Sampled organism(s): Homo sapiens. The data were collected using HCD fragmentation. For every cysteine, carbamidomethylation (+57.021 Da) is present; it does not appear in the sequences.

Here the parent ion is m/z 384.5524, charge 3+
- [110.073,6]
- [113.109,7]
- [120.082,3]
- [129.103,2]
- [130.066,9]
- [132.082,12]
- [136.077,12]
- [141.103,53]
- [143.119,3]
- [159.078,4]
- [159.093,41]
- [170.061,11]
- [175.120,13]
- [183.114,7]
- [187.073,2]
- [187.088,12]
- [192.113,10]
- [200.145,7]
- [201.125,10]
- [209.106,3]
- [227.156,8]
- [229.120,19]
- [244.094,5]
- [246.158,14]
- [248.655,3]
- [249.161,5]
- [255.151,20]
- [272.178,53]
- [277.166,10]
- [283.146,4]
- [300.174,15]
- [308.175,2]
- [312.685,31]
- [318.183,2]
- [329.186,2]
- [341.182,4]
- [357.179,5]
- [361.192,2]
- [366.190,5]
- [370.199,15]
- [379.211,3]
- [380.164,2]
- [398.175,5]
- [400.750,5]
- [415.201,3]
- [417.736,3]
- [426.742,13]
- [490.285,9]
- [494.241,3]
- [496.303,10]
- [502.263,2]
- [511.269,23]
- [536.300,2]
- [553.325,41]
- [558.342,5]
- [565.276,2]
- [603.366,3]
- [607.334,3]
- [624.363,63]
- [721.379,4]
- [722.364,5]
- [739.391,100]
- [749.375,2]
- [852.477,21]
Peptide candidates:
1) IWLDAGIHAR, 0.98
Formula: C53H82N16O13
Theoretical neutral mass: 1150.6247 Da
Intensity explained: 72%
Cleavages seen: 8 of 9
From protein: Carboxypeptidase A2 (CPA2, P48052)
Protein positions: 172-181
Order taken from the database: I1-W2
Marked peaks:
- [110.073,6] Imm-H
- [113.109,7] none
- [120.082,3] none
- [129.103,2] none
- [130.066,9] none
- [132.082,12] none
- [136.077,12] none
- [141.103,53] none
- [143.119,3] none
- [159.078,4] DA-CO internal
- [159.093,41] Imm-W
- [170.061,11] none
- [175.120,13] y1
- [183.114,7] none
- [187.073,2] DA internal
- [187.088,12] none
- [192.113,10] y3++
- [200.145,7] none
- [201.125,10] LD-CO internal
- [209.106,3] HA internal
- [227.156,8] none
- [229.120,19] LD internal
- [244.094,5] DAG internal
- [246.158,14] y2
- [248.655,3] y4++
- [249.161,5] none
- [255.151,20] none
- [272.178,53] a2
- [277.166,10] y5++
- [283.146,4] none
- [300.174,15] b2
- [308.175,2] GIH internal
- [312.685,31] y6++
- [318.183,2] none
- [329.186,2] none
- [341.182,4] none
- [357.179,5] LDAG internal
- [361.192,2] y7-H2O++
- [366.190,5] y3-NH3
- [370.199,15] y7++
- [379.211,3] AGIH internal
- [380.164,2] none
- [398.175,5] none
- [400.750,5] none
- [415.201,3] WLD internal
- [417.736,3] y8-H2O++
- [426.742,13] y8++
- [490.285,9] none
- [494.241,3] none
- [496.303,10] y4
- [502.263,2] none
- [511.269,23] y9-NH3++
- [536.300,2] y5-NH3
- [553.325,41] y5
- [558.342,5] none
- [565.276,2] none
- [603.366,3] none
- [607.334,3] y6-NH3
- [624.363,63] y6
- [721.379,4] y7-H2O
- [722.364,5] y7-NH3
- [739.391,100] y7
- [749.375,2] none
- [852.477,21] y8